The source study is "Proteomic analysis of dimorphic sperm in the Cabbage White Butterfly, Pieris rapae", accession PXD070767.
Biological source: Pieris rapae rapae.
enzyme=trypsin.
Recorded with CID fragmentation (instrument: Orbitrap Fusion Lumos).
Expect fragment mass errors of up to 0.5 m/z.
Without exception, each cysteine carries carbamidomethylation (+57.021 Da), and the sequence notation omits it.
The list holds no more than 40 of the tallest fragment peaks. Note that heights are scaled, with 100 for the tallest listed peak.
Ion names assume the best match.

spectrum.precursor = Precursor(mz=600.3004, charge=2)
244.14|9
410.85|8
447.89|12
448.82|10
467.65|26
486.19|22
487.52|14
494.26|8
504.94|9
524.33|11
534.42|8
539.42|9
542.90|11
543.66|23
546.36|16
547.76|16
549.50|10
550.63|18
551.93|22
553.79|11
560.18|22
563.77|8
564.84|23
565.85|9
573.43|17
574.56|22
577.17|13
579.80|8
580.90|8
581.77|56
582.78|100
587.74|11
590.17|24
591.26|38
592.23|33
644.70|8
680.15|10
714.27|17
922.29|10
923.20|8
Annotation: y5 at 486.19; y8 at 922.29; b4 at 577.17; b5 at 714.27; b4-NH3 at 560.18; prec-H2O²⁺ at 591.26; y8+i at 923.20
Suggested sequence: NYWIHGPQGK (0.90)
Monoisotopic mass: 1198.5883 Da
Backbone bonds with an ion: 3 of 9
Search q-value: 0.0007
Neutral mass: 1198.586 Da